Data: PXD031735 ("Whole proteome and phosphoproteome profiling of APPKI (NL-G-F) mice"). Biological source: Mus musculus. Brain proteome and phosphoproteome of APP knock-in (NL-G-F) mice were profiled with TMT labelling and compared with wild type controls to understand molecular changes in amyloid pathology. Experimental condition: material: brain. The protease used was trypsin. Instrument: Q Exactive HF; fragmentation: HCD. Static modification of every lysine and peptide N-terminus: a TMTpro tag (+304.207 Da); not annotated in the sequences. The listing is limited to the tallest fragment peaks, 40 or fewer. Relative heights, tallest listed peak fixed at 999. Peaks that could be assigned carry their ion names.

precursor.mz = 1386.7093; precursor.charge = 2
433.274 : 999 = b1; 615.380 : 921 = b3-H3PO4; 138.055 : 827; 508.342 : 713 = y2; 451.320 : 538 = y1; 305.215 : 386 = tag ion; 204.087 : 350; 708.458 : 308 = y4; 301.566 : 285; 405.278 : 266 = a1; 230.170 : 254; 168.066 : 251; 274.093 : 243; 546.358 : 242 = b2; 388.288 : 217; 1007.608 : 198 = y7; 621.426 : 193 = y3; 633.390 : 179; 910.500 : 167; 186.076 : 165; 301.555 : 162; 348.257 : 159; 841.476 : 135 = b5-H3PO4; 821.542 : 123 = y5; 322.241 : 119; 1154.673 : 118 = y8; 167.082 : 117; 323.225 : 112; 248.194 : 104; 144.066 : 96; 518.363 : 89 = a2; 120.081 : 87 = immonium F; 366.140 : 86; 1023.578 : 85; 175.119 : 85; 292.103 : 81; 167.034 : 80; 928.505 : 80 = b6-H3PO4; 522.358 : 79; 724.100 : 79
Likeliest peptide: QLS(ph)PESLGT(ph)LQFGELSLGK
Posterior probability: 0.65
Close rivals: QLSPES(ph)LGT(ph)LQFGELSLGK [0.25]; QLS(ph)PES(ph)LGTLQFGELSLGK [0.10]
Localization is not certain.
Organism: Mus musculus
Neutral mass: 2771.404 Da